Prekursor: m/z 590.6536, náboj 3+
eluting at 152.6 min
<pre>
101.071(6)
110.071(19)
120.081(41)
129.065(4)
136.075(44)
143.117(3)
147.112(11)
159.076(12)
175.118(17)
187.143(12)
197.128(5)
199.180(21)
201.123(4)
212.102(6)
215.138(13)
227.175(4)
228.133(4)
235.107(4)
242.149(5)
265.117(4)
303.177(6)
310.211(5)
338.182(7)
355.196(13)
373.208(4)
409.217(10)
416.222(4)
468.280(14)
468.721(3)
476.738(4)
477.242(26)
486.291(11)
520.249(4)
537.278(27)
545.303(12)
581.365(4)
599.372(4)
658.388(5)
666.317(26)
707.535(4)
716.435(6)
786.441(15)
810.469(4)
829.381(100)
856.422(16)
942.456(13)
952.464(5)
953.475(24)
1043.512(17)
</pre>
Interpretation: TGLTLLQTIYEQAYR (99%)
Mods: none; Precursor error: +1.7 ppm; Share of listed intensity explained: 63%; Cleavages seen: 12 of 14; Measured neutral mass: 1768.939 Da; Order taken from the database: T1-G2, L3-T4
Assigned peaks:
<pre>
101.071(6) <immonium Q>
110.071(19) <unassigned>
120.081(41) <unassigned>
129.065(4) <unassigned>
136.075(44) <immonium Y>
143.117(3) <unassigned>
147.112(11) <unassigned>
159.076(12) <b2+>
175.118(17) <y1+>
187.143(12) <int. LT-CO>
197.128(5) <int. LT-H2O>
199.180(21) <int. LL-CO>
201.123(4) <unassigned>
212.102(6) <unassigned>
215.138(13) <int. LT>
227.175(4) <int. LL>
228.133(4) <unassigned>
235.107(4) <int. AY>
242.149(5) <int. LQ>
265.117(4) <unassigned>
303.177(6) <unassigned>
310.211(5) <unassigned>
338.182(7) <y2+>
355.196(13) <b4-H2O+>
373.208(4) <b4+>
409.217(10) <y3+>
416.222(4) <unassigned>
468.280(14) <b5-H2O+>
468.721(3) <unassigned>
476.738(4) <unassigned>
477.242(26) <unassigned>
486.291(11) <b5+>
520.249(4) <y4-NH3+>
537.278(27) <y4+>
545.303(12) <unassigned>
581.365(4) <b6-H2O+>
599.372(4) <b6+>
658.388(5) <unassigned>
666.317(26) <y5+>
707.535(4) <unassigned>
716.435(6) <unassigned>
786.441(15) <unassigned>
810.469(4) <b8-H2O+>
829.381(100) <y6+>
856.422(16) <unassigned>
942.456(13) <y7+>
952.464(5) <unassigned>
953.475(24) <unassigned>
1043.512(17) <y8+>
</pre>

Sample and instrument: Sample details: organism: microbial mat metagenome (Epsilon- and Gammaproteobacteria); material: filamentous microbial biofilm; setting: shallow-water marine gas vent, about 3 m depth; extract: total protein, Laemmli buffer and urea, in-gel trypsin digest; method: label-free nanoLC-MS/MS, C18, Q Exactive HF, data-dependent acquisition. Digestion: trypsin.